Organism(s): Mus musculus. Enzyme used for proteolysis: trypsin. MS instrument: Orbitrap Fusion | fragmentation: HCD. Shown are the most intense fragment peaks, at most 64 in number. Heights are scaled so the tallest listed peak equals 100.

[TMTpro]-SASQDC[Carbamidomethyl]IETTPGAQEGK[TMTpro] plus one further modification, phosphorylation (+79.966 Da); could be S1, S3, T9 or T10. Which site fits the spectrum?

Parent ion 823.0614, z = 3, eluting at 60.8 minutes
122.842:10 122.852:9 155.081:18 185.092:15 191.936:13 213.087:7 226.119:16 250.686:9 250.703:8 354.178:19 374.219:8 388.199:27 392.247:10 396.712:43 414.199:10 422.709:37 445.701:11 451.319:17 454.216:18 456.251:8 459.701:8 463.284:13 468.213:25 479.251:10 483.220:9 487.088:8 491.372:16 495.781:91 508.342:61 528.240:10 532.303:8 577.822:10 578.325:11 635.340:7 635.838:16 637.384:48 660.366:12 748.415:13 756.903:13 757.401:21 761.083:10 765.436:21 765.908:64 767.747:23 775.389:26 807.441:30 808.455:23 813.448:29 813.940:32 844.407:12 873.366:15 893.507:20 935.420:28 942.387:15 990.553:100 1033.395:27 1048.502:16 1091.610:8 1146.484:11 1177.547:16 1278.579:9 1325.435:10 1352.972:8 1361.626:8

So it is S3: [TMTpro]-SAS[Phospho]QDC[Carbamidomethyl]IETTPGAQEGK[TMTpro]. b1+ at 392.247 and b2+ at 463.284 will fit S3 but will not fit S1. The fragment evidence, b5+ at 873.366, b6+ at 1033.395 and b7+ at 1146.484, agrees with S3 but not with T9. The site that agrees with b5+ at 873.366, b6+ at 1033.395 and b7+ at 1146.484 is S3 and not T10.

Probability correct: 99%
Fragment matches: internal PG (155.081), internal PGA (226.119), internal PGAQ (354.178), y4-H2O++ (374.219), b1+ (392.247), y1+ (451.319), b2+ (463.284), internal PGAQE (483.220), y7++ (495.781), y2+ (508.342), b3-H3PO4+ (532.303), y3+ (637.384), b4-H3PO4+ (660.366), y4-NH3+ (748.415), y4+ (765.436), b5-H3PO4+ (775.389), b5+ (873.366), y6+ (893.507), b6-H3PO4+ (935.420), y7+ (990.553), b6+ (1033.395), b7-H3PO4+ (1048.502), y8+ (1091.610), b7+ (1146.484), b8-H3PO4+ (1177.547)